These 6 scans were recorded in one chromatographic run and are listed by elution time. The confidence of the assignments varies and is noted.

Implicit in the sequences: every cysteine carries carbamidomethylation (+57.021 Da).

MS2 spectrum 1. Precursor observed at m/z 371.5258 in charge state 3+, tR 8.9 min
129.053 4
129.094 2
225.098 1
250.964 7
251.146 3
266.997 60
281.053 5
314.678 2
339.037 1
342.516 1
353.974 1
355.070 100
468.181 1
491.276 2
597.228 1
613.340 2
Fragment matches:
342.516  y8^3
225.098  b2 +SH
468.181  b4 +DQ
597.228  b5 +E
314.678  y5-17^2
ID: SHDQEQLKK, fairly confident
Chemical formula: C46H77N15O17
Explained intensity: 4%
Order not fixed by the main ion series: D3-Q4, Q6-K9

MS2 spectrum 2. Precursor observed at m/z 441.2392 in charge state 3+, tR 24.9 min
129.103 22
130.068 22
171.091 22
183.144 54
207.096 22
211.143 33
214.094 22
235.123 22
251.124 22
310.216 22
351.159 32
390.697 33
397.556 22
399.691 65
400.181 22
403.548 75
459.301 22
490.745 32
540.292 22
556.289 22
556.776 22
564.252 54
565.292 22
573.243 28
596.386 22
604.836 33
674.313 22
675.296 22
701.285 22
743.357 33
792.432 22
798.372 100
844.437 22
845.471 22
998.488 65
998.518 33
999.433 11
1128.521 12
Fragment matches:
564.252  y4
351.159  y5^2 +H
798.372  y6 +P
399.691  y6^2
998.488  y8 +VT
556.289  y9^2 +L
604.836  y10^2 +P
403.548  y10^3
211.143  b2 +LP
390.697  y6-18^2
490.745  y8-18^2
565.292  b10-18^2
183.144  a2
235.123  int. PH
310.216  int. PLV
ID: LPLVTPHTQCR, confident
Chemical formula: C57H96N18O16S
Explained intensity: 57%
Order not fixed by the main ion series: V4-T5, T8-R11

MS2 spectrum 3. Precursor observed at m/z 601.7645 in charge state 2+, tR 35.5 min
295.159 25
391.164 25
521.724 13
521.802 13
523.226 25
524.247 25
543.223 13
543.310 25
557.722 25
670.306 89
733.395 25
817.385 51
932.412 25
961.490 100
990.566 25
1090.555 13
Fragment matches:
523.226  y4
670.306  y5 +F
817.385  y6 +F
932.412  y7 +D
521.724  y8-18^2
557.722  y9-17^2
391.164  int. QDF
ID: AAQDFFSTCR, fairly confident
Chemical formula: C51H75N15O17S
Explained intensity: 49%
Order not fixed by the main ion series: A1-Q3, S7-R10

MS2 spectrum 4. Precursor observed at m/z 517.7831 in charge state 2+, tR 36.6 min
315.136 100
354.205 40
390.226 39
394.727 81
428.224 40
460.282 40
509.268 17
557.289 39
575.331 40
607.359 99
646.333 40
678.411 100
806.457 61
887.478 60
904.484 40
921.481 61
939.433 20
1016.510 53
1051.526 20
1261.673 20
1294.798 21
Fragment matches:
460.282  y4
607.359  y5 +F
678.411  y6 +A
806.457  y7 +Q
921.481  y8 +D
428.224  b4
646.333  b6 +FA
394.727  y7-18^2
904.484  y8-17
557.289  b5-18
509.268  p-17^2
315.136  int. DQA
ID: IDQAFALTR, confident
Chemical formula: C46H75N13O14
Explained intensity: 70%
Order not fixed by the main ion series: L7-R9

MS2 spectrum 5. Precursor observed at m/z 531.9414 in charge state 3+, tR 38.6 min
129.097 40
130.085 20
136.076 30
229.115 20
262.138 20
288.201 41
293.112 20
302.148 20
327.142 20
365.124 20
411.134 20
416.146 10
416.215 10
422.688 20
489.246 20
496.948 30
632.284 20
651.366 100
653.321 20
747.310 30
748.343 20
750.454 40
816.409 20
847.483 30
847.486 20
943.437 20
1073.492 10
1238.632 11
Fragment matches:
651.366  y5
750.454  y6 +V
847.486  y7 +P
416.215  b4
632.284  b6 +TD
747.310  b7 +D
422.688  b8^2 +P
943.437  b9 +V
130.085  y1-17
229.115  int. VE
293.112  int. EY
136.076  imm(Y)
ID: GKETTDDPVEYVLK, fairly confident
Chemical formula: C70H112N16O26
Explained intensity: 50%
Order not fixed by the main ion series: G1-T4, T5-D6, E10-K14

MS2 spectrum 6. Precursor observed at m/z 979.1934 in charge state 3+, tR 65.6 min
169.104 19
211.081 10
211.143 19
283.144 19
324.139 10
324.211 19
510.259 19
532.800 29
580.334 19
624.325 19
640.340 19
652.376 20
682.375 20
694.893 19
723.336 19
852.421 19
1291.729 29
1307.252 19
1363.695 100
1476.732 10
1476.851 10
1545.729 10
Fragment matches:
852.421  y7
1476.732  y13
211.143  b2 +LP
1291.729  b12
283.144  int. NPA
510.259  int. PIPDS
640.340  int. PDSQVL
ID: LPIPDSQVLTINPALPVEDAAEDYARK, tentative

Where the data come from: Enzymatic digestion was performed using trypsin.